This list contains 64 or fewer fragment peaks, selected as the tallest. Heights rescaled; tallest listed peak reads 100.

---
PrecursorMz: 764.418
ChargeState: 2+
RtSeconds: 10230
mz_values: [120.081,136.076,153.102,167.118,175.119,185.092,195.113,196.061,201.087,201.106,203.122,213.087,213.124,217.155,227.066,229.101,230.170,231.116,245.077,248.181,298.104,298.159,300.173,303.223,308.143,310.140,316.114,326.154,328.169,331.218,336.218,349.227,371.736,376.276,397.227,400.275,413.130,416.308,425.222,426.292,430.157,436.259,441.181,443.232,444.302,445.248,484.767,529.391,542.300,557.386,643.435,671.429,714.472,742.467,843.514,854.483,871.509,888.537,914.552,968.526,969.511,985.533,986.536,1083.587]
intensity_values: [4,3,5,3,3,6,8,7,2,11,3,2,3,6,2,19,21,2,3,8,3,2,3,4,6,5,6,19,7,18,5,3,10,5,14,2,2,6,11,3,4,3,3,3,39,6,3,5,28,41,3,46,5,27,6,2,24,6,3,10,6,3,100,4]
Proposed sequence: [TMT6plex]-TLINAEDPPMVV
Estimated probability: 0.99
Formula: C65[13C]4H115N14[15N]O21S | Calculated monoisotopic mass: 1526.8217 Da | Backbone bonds with an ion: 9 of 11 | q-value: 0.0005 | Protein match: Ras GTPase-activating-like protein IQGAP1 (IQGAP1, P46940) | Residues: 857-868 | Precursor neutral mass: 1526.821 Da | Peptide ends: one end was not made by the enzyme | Residues the ladder does not order: P9-M10
Fragment assignments: internal-PP-CO (167.12) | internal-DP-CO (185.09) | internal-PP (195.11) | internal-AE (201.09) | internal-PM-CO (201.11) | internal-MV-CO (203.12) | internal-DP (213.09) | y2+ (217.16) | internal-ED-H2O (227.07) | internal-PM (229.10) | tag ion (230.17) | internal-MV (231.12) | internal-ED (245.08) | internal-AED-H2O (298.10) | a1+ (303.22) | internal-DPP (310.14) | internal-AED (316.11) | internal-PPM (326.15) | internal-PMV (328.17) | b1+ (331.22) | a2+ (416.31) | internal-PPMV (425.22) | b2-H2O+ (426.29) | internal-NAED (430.16) | internal-DPPM (441.18) | b2+ (444.30) | y4+ (445.25) | a3+ (529.39) | y5+ (542.30) | b3+ (557.39) | a4+ (643.44) | b4+ (671.43) | a5+ (714.47) | b5+ (742.47) | a6+ (843.51) | b6-NH3+ (854.48) | b6+ (871.51) | b7-H2O+ (968.53) | b7-NH3+ (969.51) | b7+ (986.54) | b8+ (1083.59)

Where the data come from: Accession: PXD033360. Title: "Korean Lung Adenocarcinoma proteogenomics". The sample was sourced from Homo sapiens. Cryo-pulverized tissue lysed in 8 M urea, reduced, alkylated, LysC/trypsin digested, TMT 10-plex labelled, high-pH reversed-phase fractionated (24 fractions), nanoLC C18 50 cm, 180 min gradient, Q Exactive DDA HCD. Recorded for this sample: material: lung tissue; clinical group: never-smoker lung adenocarcinoma without EGFR or ALK alteration; extract: tryptic peptides, high-pH reversed-phase fraction, global proteome; fraction: 10. Digestion protease: trypsin. Acquired on Q Exactive with HCD.